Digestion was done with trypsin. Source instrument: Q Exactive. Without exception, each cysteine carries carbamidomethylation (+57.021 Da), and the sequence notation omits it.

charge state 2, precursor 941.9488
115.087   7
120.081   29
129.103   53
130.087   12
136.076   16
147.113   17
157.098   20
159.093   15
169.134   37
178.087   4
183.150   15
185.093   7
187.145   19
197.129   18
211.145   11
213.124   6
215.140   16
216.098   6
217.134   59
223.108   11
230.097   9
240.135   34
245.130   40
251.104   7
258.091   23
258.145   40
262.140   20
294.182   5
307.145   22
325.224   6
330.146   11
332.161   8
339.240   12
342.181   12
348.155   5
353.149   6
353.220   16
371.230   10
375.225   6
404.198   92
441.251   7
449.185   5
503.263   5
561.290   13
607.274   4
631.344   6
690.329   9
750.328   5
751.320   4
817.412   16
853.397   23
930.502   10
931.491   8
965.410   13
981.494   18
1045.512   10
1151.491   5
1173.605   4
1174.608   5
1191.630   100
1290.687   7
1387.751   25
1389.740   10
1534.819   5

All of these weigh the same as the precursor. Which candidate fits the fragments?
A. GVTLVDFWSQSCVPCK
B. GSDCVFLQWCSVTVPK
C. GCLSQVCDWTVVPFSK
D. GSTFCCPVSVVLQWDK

Answer: A (GVTLVDFWSQSCVPCK). Count the b and y ions that match: 10 for A, 1 for B, 1 for C and 2 for D.

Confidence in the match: 0.99
Marked peaks:
120.081: immonium F
129.103: a_2
130.087: y_1-NH3
147.113: y_1
157.098: b_2
159.093: immonium W
240.135: b_3-H2O
258.145: b_3
307.145: y_2
353.220: b_4-H2O
371.230: b_4
404.198: y_3
449.185: int(DFW)
503.263: y_4
750.328: y_6
965.410: y_8
1151.491: y_9